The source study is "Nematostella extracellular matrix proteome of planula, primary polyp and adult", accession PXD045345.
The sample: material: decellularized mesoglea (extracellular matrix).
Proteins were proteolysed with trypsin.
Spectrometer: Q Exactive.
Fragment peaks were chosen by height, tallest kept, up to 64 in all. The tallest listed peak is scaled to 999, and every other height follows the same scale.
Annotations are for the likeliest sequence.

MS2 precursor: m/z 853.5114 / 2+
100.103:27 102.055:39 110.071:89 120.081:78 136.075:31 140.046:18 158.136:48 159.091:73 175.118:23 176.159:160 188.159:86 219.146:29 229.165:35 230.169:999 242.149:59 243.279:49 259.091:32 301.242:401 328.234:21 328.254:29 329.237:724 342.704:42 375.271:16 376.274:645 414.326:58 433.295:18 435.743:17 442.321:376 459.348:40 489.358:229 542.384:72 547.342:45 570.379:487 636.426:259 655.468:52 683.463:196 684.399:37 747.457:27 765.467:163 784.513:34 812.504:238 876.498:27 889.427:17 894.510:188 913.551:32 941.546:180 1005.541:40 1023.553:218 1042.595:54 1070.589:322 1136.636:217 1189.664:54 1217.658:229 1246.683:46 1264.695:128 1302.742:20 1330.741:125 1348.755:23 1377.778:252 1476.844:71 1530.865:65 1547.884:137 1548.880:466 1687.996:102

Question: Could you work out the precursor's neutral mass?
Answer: 1705.008 Da, which is the difference m/z − 1.00728 multiplied by 2.

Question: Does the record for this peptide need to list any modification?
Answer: Yep: a TMT 6/10/11-plex tag on the N-terminus and a TMT 6/10/11-plex tag on K10.

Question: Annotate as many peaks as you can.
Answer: y1 +K(+229.16) 376.274, y2 +I 489.358, y3 +F 636.426, y4 +E 765.467, y5 +E 894.510, y6 +E 1023.553, y7 +L 1136.636, y8 +Q 1264.695, y9 +L 1377.778, b1 +(+229.16)-V 329.237, b2 +L 442.321, b3 +Q 570.379, b4 +L 683.463, b5 +E 812.504, b6 +E 941.546, b7 +E 1070.589, b8 +F 1217.658, b9 +I 1330.741, y4-H2O 747.457, y5-H2O 876.498, y6-H2O 1005.541, y8-H2O 1246.683, a1 301.242, a2 414.326, a3 542.384, a4 655.468, a5 784.513, a6 913.551, a7 1042.595, a8 1189.664, a9 1302.742, int. LQ 242.149, int. EE 259.091, Imm-E 102.055, Imm-F 120.081, cleaved tag 230.169

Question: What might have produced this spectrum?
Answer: (+229.16)-VLQLEEEFIK(+229.16), probability 0.99